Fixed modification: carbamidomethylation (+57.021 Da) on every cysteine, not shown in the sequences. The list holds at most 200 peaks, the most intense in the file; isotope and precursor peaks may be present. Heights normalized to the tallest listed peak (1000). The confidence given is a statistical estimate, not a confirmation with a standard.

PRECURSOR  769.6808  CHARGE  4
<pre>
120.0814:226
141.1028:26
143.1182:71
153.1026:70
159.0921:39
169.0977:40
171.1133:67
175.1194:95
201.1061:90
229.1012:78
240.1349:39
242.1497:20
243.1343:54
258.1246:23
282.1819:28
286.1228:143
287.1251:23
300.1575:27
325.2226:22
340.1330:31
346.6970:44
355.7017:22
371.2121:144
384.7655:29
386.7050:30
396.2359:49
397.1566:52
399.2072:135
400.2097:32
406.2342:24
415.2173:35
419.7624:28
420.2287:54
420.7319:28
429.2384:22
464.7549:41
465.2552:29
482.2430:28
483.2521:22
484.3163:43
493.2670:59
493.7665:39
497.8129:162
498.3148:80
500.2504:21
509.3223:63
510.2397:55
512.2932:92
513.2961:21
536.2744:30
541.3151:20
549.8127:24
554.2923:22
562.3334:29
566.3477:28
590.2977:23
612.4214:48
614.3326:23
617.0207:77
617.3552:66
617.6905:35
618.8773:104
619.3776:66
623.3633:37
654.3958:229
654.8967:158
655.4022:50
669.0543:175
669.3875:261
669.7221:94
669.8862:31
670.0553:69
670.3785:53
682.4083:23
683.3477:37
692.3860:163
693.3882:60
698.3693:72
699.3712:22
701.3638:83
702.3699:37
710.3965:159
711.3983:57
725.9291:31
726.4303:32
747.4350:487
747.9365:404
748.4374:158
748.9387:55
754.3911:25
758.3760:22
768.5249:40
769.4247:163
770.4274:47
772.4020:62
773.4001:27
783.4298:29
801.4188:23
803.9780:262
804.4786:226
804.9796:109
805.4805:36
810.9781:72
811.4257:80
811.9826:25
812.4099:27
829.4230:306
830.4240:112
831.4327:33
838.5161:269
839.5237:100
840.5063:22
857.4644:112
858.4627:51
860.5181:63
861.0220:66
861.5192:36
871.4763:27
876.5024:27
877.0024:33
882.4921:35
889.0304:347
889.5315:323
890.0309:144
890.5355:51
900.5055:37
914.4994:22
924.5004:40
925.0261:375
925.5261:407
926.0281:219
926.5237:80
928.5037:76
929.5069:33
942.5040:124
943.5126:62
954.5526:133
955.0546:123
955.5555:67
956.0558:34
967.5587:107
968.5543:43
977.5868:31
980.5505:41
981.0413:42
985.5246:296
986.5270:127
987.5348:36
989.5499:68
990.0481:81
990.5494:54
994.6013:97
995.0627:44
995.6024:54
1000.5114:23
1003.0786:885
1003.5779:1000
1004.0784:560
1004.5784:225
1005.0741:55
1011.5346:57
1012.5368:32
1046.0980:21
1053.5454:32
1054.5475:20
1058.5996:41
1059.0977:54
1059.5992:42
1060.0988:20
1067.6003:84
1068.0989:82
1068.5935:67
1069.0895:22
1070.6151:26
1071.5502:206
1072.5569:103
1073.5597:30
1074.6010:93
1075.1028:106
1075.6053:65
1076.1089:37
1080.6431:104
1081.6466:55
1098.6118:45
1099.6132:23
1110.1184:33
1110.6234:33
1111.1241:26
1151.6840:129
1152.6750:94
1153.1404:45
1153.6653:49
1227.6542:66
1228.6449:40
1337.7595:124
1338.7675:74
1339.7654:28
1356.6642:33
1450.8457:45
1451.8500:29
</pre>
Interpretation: no peptide assigned
Observed mass: 3074.694 Da

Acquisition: Source organism: Homo sapiens. Precursors were fragmented using HCD.